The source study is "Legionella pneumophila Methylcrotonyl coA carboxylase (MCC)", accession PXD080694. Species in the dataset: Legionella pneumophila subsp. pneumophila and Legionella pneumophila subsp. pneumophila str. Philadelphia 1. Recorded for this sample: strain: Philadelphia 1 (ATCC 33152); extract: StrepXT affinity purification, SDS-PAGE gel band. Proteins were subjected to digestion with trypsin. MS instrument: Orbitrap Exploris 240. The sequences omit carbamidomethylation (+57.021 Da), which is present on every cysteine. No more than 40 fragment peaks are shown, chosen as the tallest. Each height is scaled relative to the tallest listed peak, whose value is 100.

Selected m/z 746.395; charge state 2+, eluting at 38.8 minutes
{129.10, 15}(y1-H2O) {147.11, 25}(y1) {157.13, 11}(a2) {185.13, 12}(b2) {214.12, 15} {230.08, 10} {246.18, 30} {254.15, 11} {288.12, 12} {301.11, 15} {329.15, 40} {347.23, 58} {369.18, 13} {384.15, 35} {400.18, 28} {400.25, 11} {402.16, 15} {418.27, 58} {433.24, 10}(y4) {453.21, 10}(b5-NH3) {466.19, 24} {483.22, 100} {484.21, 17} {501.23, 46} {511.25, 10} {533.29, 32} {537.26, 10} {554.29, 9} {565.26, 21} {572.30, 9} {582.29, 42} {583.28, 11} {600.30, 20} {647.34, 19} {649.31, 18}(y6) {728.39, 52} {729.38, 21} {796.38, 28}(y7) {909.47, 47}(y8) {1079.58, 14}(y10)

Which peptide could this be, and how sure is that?
IANNGILFSESAQK (high, 99%)

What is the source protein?
Propionyl CoA carboxylase beta subunit (lpg1827, Q5ZUH1, Legionella pneumophila), residues 342 to 355.

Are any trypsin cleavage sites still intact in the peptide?
Missed sites: 0.

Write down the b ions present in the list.
b2.

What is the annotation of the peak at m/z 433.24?
The peak at m/z 433.24 is y4: the last 4 residues (SAQK), charge 1+.